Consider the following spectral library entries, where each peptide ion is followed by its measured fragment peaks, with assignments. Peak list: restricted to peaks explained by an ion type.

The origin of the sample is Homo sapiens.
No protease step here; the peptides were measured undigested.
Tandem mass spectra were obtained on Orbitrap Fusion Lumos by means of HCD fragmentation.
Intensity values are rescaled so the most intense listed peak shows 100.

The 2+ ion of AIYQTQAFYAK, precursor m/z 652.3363
120.081 30 imm. F
129.102 60 y1-H2O
136.076 91 imm. Y
147.113 10 y1
157.134 69 a2
185.129 30 b2
201.123 13 y2-NH3
218.150 18 y2
381.214 22 y3
528.282 20 y4
551.269 11 y9-H2O^2
599.319 24 y5
727.374 27 y6
828.426 100 y7
939.461 33 y8-NH3
956.486 43 y8
1101.534 12 y9-H2O
1119.547 74 y9
Estimated probability: 99%

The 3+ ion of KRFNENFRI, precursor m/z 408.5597
114.091 10 y1-H2O
120.081 100 imm. F
132.102 30 y1
265.148 21 b4-NH3^2
268.177 31 b2-NH3
288.203 22 y2
329.669 11 b5-NH3^2
432.271 18 b3
435.271 60 y3
529.289 39 b4-NH3
539.776 12 y8-NH3^2
546.316 11 b4
547.263 10 internal-RFNE
548.288 14 y8^2
549.315 56 y4
658.331 14 b5-NH3
660.345 12 y5-H2O
678.355 19 y5
Estimated probability: 99%

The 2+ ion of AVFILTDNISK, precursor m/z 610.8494
120.081 51 imm. F
129.102 10 y1-H2O
143.118 42 a2
171.113 25 b2
199.180 4 internal-IL-CO
227.175 3 internal-IL
233.165 42 internal-FI-CO
234.145 10 y2
247.144 5 internal-VF
261.159 17 internal-FI
318.181 39 b3
331.124 4 internal-TDN
403.270 6 a4
431.265 7 b4
444.209 8 internal-LTDN
461.272 8 y4
576.298 14 y5
677.347 53 y6
772.424 8 y7-H2O
790.429 100 y7
903.514 41 y8
1050.583 38 y9
Estimated probability: 99%